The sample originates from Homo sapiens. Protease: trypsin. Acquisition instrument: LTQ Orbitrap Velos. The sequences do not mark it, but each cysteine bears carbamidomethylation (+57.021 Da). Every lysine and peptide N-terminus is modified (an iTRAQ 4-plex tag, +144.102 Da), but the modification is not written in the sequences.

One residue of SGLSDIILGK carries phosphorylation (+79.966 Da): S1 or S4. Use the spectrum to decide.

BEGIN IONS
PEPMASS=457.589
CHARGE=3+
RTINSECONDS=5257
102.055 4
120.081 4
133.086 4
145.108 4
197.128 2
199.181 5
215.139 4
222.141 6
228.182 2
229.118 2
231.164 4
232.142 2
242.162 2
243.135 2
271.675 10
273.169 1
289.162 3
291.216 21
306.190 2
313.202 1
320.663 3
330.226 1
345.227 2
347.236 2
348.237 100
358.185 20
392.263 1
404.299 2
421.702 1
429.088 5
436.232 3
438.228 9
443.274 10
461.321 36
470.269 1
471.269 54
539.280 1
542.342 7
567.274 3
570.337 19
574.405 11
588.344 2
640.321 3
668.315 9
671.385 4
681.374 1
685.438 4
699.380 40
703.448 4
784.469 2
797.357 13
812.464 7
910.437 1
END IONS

The observation of b1+ at 232.142 and b2+ at 289.162 is consistent with S4 and inconsistent with S1. S4 carries the modification: SGLS[Phospho]DIILGK.

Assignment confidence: very high
Peak identities: {"y1+": 291.216, "y2+": 348.237, "y3+": 461.321, "y3++": 231.164, "y4+": 574.405, "b1+": 232.142, "b2+": 289.162, "b6+": 797.357, "b7+": 910.437, "y2-H2O+": 330.226, "b4-H3PO4+": 471.269, "b6-H3PO4+": 699.380, "b7-H3PO4+": 812.464, "int(DI)": 229.118, "whole tag": 145.108}